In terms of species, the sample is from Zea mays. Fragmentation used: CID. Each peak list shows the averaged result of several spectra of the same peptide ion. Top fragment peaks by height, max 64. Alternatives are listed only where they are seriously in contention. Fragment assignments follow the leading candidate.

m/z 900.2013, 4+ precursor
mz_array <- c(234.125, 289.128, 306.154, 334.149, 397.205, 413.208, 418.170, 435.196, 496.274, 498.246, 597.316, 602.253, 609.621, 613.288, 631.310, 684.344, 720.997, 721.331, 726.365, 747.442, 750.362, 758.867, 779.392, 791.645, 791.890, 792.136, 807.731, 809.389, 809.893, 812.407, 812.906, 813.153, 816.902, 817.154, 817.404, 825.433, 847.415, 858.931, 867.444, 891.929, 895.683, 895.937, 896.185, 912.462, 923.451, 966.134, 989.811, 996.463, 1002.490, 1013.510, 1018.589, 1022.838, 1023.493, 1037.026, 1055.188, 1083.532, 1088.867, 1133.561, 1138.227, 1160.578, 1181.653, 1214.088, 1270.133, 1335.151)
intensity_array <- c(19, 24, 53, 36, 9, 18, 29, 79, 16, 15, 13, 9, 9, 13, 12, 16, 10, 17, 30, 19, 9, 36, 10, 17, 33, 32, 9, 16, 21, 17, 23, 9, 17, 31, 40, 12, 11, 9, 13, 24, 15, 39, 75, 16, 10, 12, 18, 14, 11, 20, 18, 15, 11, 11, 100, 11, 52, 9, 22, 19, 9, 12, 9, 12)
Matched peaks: 306.154 [a2], 334.149 [b2], 397.205 [int PVAE], 413.208 [y3], 435.196 [b3], 496.274 [int PVAEV], 613.288 [y5], 631.310 [b5], 684.344 [b6-18], 726.365 [y6], 779.392 [y13(2+)], 791.645 [y29(4+)], 791.890 [y29(4+) 13C], 792.136 [y29(4+) 13C2], 809.389 [y22(3+)], 816.902 [y30(4+)], 817.154 [y30(4+) 13C], 817.404 [y30(4+) 13C2], 825.433 [y7], 895.683 [precursor-18(4+)], 895.937 [precursor-17(4+)], 896.185 [precursor-17(4+) 13C], 912.462 [y8], 966.134 [y26(3+)], 989.811 [y27(3+)], 1013.510 [y9], 1022.838 [y28(3+)], 1055.188 [y29(3+)], 1088.867 [y30(3+)], 1133.561 [y21(2+)], 1160.578 [y10], 1270.133 [y23(2+)]
Plausible peptides:
#1 WFTPVAEVELC[+57.0215]GHATLASAHFLFTSVLAEHEK (prob. 0.99)
Modified residues: carbamidomethylation on C11 | Elemental formula: C166H245N41O47S | Monoisotopic mass: 3596.7762 Da | Residues whose order the peaks leave open: W1-F2, E7-E9, G12-A19, H20-L22, A28-E29, H30-K32